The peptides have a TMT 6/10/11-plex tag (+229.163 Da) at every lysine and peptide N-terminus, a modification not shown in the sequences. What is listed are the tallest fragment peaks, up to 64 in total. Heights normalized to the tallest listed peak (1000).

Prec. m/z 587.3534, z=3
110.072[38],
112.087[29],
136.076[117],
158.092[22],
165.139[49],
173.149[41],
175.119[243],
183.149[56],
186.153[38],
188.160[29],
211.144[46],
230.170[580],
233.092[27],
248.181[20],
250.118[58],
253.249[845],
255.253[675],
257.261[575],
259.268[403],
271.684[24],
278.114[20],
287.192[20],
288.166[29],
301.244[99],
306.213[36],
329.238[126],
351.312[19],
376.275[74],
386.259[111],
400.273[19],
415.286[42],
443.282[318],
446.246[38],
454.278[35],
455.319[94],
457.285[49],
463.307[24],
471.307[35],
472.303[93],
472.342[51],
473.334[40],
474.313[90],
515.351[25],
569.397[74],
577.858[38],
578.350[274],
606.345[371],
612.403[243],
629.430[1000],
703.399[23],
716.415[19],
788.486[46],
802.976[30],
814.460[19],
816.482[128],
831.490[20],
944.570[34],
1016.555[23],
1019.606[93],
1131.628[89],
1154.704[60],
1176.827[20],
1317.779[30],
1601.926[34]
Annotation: 175.119 -> y1+, 629.430 -> y3+, 831.490 -> y5+, 944.570 -> y6+, 1154.704 -> y8+, 577.858 -> y8++, 1317.779 -> y9+, 716.415 -> y10++, 329.238 -> b1+, 443.282 -> b2+, 606.345 -> b3+, 703.399 -> b4+, 816.482 -> b5+, 1131.628 -> b8+, 158.092 -> y1-NH3+, 515.351 -> y2-NH3+, 612.403 -> y3-NH3+, 814.460 -> y5-NH3+, 301.244 -> a1+, 415.286 -> a2+, 578.350 -> a3+, 788.486 -> a5+, 183.149 -> internal-PI-CO, 211.144 -> internal-PI, 250.118 -> internal-NY-CO, 278.114 -> internal-NY, 455.319 -> internal-PK, 112.087 -> Imm-R-NH3, 136.076 -> Imm-Y, 230.170 -> whole tag
Candidates:
- VNYPIISDPKR: 99%
Modified residues: only the fixed ones
Mass error: -0.8 ppm
Backbone bonds with an ion: 8 of 10
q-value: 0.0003
Protein's organism: Pisum sativum
Order not fixed by the main ion series: S7-D8, P9-K10

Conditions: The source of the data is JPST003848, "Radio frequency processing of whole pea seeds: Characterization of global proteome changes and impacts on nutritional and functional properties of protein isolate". The sample was prepared from Lathyrus oleraceus subsp. oleraceus. The sample: material: seed protein isolate. The digesting enzyme was trypsin. The mass spectrometer was Q Exactive.